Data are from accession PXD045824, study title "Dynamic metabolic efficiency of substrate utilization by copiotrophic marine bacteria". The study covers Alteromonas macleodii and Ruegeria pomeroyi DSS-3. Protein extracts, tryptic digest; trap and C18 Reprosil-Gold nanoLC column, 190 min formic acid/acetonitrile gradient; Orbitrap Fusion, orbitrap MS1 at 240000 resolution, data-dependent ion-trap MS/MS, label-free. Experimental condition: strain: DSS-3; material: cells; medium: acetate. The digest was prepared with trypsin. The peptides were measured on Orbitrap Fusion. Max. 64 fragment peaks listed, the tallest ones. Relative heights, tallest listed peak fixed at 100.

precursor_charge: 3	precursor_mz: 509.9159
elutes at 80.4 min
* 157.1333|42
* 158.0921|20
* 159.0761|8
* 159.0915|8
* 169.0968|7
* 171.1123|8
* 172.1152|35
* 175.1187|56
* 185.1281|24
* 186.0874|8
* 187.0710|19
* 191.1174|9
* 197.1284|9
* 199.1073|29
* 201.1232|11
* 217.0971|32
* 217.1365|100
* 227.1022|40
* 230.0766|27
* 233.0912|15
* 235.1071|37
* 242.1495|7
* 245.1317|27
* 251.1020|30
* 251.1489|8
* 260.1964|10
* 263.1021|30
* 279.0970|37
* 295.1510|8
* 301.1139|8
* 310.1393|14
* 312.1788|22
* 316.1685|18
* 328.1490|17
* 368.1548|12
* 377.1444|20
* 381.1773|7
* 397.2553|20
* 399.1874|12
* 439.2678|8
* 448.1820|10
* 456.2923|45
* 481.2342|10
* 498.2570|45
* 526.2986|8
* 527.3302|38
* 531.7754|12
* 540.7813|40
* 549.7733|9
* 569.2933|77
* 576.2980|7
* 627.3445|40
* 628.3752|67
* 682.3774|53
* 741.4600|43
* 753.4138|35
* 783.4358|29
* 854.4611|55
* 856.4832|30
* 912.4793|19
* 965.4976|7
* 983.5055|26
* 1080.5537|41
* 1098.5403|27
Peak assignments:
ion	m/z
y1-NH3	158.0921
immonium W	159.0915
y1	175.1187
a2	235.1071
b2	263.1021
y2-NH3	295.1510
int DNA	301.1139
int PET-H2O	310.1393
y2	312.1788
int PET	328.1490
b3	377.1444
int APET	399.1874
b4	448.1820
y3-NH3	481.2342
y3	498.2570
y9-H2O++	531.7754
y9++	540.7813
y4	569.2933
y10++	576.2980
y5	682.3774
y6	753.4138
y7	854.4611
y8-H2O	965.4976
y8	983.5055
y9	1080.5537
Best hit: FDNAPETALAWHR
How sure: confident
Mods: none | Theoretical neutral mass: 1526.7266 Da | Mass error: -0.5 ppm | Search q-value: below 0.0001 | Source protein: XdhC/CoxI family protein (SPO2640, Q5LQ56) | Protein's organism: Ruegeria pomeroyi
Apparently also in the isolation window: MLALGEEGVTEHIK (3+), giving b2 245.1317, y2 260.1964, b3 316.1685, y3 397.2553, y4 526.2986, y5 627.3445, y7 783.4358, y8 912.4793, y10 1098.5403